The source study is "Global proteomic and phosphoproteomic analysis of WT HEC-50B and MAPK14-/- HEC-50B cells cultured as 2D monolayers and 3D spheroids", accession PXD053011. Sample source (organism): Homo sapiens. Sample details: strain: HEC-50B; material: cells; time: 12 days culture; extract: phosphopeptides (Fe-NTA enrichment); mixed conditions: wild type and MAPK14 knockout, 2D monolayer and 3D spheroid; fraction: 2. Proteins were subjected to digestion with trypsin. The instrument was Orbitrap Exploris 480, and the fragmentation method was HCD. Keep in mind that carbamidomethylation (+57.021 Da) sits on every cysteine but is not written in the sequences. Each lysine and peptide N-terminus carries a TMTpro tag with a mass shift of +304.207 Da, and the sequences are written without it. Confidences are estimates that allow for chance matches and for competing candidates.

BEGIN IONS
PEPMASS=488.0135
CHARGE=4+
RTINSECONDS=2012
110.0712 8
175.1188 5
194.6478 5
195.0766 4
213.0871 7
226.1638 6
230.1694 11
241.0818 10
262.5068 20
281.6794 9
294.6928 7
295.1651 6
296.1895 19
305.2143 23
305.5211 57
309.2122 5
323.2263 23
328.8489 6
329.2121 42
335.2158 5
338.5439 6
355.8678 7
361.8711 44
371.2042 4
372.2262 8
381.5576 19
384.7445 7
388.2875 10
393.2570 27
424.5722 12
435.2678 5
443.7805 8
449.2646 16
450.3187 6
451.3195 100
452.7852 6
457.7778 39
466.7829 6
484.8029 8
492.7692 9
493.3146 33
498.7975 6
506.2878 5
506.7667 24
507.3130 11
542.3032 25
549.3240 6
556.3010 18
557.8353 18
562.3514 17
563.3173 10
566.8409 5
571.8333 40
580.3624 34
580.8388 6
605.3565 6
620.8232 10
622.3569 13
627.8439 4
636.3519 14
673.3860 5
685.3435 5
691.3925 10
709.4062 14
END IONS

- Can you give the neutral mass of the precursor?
  1948.025 Da, from (m/z − 1.00728) × 4.

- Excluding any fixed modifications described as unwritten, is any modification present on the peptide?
  Yes (phosphorylation on S4).

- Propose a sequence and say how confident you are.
  - RRVS[+79.9663]EVEEEK (99%)

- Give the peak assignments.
  226.16 y1 2+, 281.68 y2-H2O 2+, 295.17 b4 3+, 305.21 intact tag, 309.21 b2 2+, 371.20 b6 3+, 393.26 b4-H3PO4 2+, 451.32 y1, 457.78 b5-H3PO4 2+, 506.77 b5 2+, 507.31 b6-H3PO4 2+, 556.30 b6 2+, 562.35 y2-H2O, 571.83 b7-H3PO4 2+, 580.36 y2, 620.82 b7 2+, 636.35 b8-H3PO4 2+, 685.34 b8 2+, 691.39 y3-H2O, 709.41 y3

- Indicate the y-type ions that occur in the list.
  y1, y2 and y3.

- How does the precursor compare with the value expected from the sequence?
  The mass error is -1.4 ppm, as the calculated m/z is 488.0142.

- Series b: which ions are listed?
  b2, b4, b5, b6, b7 and b8.